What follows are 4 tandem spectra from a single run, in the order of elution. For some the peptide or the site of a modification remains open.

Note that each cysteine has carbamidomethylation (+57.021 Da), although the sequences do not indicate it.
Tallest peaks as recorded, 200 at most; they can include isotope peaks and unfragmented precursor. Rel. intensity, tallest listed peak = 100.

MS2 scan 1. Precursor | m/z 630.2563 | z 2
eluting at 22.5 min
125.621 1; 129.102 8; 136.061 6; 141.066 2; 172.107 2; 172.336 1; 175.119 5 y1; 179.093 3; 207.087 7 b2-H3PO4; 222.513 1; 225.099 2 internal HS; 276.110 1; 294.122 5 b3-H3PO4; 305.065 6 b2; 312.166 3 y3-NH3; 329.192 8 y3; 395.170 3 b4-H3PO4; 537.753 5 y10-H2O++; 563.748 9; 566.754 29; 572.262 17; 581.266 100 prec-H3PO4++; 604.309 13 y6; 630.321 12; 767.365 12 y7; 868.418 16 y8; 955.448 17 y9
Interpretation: S[Phospho]HSTYSSTPGR (0.99)
Molecular formula: C48H75N16O22P
Monoisotopic mass: 1258.4979 Da
Intensity explained: 68%
Neutral mass: 1258.498 Da

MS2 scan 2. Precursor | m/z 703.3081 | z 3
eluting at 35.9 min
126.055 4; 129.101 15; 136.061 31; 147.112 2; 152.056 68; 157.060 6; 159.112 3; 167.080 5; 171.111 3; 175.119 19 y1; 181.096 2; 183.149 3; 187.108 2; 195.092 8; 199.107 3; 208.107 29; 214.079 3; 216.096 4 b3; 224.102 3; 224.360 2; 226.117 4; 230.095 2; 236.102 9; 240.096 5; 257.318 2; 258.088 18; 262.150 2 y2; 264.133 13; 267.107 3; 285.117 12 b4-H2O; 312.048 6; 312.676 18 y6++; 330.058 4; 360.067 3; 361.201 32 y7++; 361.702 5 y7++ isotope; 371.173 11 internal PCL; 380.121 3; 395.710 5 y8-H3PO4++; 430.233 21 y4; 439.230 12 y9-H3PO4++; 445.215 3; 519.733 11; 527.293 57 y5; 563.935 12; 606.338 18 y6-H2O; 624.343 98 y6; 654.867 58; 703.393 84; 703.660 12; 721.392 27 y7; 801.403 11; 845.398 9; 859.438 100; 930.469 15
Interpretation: AGSSPCLGSSSAASS[Phospho]PPPPASR (0.80) / AGSSPCLGSSSAAS[Phospho]SPPPPASR (0.05)
The site of the modification is ambiguous.
Neutral mass: 2106.902 Da

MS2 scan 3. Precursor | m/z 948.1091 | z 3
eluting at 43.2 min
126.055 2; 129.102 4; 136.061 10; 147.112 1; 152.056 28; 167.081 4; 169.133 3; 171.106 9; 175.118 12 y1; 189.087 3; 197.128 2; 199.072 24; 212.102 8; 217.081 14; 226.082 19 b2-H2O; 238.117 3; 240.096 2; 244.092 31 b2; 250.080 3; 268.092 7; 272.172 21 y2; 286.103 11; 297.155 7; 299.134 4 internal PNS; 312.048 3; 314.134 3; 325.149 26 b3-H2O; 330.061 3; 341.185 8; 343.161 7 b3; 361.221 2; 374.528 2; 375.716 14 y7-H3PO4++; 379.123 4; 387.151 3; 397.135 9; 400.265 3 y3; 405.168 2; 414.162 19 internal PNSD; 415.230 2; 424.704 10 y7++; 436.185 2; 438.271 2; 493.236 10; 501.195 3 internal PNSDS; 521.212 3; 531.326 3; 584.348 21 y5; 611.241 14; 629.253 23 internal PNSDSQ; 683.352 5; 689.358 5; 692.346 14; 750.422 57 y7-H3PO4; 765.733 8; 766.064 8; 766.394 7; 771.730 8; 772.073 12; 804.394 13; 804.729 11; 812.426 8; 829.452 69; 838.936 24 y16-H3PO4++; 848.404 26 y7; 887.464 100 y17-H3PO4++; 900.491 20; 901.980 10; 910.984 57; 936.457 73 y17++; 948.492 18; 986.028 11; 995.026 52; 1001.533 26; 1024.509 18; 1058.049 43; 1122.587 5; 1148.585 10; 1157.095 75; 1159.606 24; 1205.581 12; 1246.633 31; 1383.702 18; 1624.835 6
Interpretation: ENVPNSDSQPPPSCLTTAVPS[Phospho]PSKPR (0.90)
Molecular formula: C116H189N34O45PS
Monoisotopic mass: 2841.3004 Da
Intensity explained: 37%
Neutral mass: 2841.305 Da

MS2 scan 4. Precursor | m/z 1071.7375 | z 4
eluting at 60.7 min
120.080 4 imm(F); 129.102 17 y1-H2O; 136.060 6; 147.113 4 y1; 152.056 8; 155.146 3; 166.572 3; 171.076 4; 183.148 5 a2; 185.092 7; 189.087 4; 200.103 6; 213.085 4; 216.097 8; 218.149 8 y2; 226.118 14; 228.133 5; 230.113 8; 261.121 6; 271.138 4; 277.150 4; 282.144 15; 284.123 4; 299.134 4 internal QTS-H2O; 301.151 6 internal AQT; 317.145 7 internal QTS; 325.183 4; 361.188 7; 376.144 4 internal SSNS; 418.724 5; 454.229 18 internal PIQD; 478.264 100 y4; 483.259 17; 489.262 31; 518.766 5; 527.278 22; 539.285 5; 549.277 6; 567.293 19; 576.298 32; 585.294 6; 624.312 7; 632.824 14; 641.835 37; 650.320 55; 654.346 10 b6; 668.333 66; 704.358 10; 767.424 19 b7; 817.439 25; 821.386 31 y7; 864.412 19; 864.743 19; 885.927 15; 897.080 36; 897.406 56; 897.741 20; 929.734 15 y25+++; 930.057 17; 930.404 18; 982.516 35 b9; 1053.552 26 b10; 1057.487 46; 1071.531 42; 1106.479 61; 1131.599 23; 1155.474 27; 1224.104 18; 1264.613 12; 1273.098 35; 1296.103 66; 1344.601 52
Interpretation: IPIQDSLSQAQTSQPPS[Phospho]PQVFSPGSSNSRPPS[Phospho]PMDPYAK (0.20) / IPIQDSLSQAQTS[Phospho]QPPSPQVFSPGSSNSRPPS[Phospho]PMDPYAK (0.10) / IPIQDSLSQAQTSQPPSPQVFS[Phospho]PGSSNSRPPS[Phospho]PMDPYAK (0.05) / something unlisted (0.65)
The site of the modification is ambiguous.
Neutral mass: 4282.921 Da

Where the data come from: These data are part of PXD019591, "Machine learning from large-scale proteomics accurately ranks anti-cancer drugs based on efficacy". Taxonomy: Homo sapiens. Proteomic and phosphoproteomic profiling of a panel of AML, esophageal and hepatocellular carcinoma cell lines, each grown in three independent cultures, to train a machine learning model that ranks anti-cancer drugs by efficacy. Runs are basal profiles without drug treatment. Conditions of this sample: material: cancer cell line. Digestion was done with trypsin. Instrument | Q Exactive Plus.